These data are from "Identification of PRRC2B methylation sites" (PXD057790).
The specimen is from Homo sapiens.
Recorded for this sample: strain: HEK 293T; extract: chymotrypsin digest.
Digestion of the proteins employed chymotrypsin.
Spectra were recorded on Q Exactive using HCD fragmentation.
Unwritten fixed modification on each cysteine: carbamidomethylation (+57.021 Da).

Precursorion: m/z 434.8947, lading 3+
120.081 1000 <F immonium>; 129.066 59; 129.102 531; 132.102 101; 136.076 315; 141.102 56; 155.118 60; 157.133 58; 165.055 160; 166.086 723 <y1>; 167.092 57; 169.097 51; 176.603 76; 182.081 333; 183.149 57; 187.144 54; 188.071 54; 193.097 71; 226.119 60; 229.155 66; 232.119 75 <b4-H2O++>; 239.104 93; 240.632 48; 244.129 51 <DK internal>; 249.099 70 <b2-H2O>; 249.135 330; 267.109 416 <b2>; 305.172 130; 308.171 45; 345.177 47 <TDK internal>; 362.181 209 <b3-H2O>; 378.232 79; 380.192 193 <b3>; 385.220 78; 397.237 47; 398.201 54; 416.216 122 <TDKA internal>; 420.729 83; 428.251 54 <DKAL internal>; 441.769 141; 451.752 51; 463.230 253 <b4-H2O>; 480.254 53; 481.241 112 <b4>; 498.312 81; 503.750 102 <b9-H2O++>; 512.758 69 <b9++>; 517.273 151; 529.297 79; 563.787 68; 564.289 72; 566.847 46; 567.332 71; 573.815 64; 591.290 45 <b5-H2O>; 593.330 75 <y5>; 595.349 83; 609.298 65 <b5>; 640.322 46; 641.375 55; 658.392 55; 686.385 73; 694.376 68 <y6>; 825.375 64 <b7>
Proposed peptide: HELTQTDKALF
How sure: 0.99
PTMs: none | Molecular formula: C58H91N15O19 | Calculated monoisotopic mass: 1301.6616 Da | Mass error: +0.5 ppm | Matched intensity: 46% | Protein: C-1-tetrahydrofolate synthase, cytoplasmic (MTHFD1, P11586) | Position in protein: 466-476